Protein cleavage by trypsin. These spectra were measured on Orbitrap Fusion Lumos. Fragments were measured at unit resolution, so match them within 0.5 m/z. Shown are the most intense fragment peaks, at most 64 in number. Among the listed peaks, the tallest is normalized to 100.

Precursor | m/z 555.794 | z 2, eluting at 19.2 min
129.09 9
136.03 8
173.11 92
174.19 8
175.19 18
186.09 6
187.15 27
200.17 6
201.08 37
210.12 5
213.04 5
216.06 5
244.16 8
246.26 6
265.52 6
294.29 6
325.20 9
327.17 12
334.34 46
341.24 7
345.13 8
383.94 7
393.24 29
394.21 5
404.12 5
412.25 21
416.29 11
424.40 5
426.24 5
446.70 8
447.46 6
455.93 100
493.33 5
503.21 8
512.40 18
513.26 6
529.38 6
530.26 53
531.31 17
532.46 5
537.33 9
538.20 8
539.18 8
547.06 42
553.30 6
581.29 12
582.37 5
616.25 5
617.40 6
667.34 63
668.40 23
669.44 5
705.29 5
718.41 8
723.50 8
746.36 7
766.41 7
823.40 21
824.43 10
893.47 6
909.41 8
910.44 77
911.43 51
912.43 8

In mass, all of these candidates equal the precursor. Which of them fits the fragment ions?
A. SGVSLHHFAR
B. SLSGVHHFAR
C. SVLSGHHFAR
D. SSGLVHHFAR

Option B: SLSGVHHFAR.

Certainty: near certain
Fragment annotation:
173.11: a2
175.19: y1
201.08: b2
246.26: y2
327.17: b4-H2O
334.34: y5++
345.13: b4
393.24: y3
394.21: y3 iso1
412.25: y7++
426.24: b5-H2O
455.93: y8++
512.40: y9++
530.26: y4
531.31: y4 iso1
547.06: precursor-H2O++
553.30: a6
581.29: b6
582.37: b6 iso1
667.34: y5
668.40: y5 iso1
718.41: b7
766.41: y6
823.40: y7
824.43: y7 iso1
893.47: y8-NH3
910.44: y8
911.43: y8 iso1